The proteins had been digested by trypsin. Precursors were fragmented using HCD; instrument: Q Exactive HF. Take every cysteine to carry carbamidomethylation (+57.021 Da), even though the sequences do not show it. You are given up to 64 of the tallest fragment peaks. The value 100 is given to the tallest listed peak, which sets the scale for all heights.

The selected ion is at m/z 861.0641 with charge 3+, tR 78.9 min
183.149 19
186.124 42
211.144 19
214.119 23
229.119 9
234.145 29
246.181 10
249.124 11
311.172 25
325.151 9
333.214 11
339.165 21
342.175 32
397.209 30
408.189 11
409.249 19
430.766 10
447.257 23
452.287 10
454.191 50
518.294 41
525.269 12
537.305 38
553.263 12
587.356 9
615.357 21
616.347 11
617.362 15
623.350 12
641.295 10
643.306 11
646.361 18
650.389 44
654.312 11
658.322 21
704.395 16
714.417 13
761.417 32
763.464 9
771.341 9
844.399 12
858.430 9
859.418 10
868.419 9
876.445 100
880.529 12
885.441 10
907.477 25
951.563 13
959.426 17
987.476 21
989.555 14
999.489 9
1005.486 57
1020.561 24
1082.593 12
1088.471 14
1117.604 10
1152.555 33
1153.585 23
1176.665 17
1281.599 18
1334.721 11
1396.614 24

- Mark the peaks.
    183.149 int(PL-CO)
  186.124 a2
  211.144 int(PL)
  214.119 b2
  234.145 y2
  325.151 b3-NH3
  333.214 y3
  342.175 b3
  397.209 int(PLAD)
  447.257 y4
  518.294 y5
  617.362 y6
  623.350 b6
  658.322 int(PLADFN)
  704.395 y7
  761.417 y8
  858.430 y9-H2O
  859.418 y9-NH3
  868.419 b8-NH3
  876.445 y9
  885.441 b8
  987.476 y10-H2O
  999.489 b9
  1005.486 y10
  1152.555 y11
  1281.599 y12
  1396.614 y13

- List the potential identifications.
  - NVQPLADFNWDEFEN[Deamidated]GSVANVSK 0.99

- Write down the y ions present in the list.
  y2, y3, y4, y5, y6, y7, y8, y9, y10, y11, y12 and y13.